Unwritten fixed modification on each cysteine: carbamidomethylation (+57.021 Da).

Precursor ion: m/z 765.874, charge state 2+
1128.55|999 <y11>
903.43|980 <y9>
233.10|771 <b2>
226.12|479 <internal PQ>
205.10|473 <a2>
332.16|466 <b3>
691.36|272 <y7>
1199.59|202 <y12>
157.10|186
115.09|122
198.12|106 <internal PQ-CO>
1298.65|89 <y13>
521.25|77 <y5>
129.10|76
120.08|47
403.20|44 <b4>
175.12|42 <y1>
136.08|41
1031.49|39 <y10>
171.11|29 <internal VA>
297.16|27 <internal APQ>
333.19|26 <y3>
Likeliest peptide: TMVAPQPDGLGMSAR (0.99)
Theoretical neutral mass: 1529.7330 Da; Matched intensity: 92%; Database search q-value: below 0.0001; Observed mass: 1529.733 Da; Order taken from the database: T1-M2, P7-D8, G9-L10, G11-M12, S13-A14

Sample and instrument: Species sampled: Microbacterium sp. Experimental condition: strain: HG3. For digestion, trypsin was used. Data acquired on Q Exactive HF.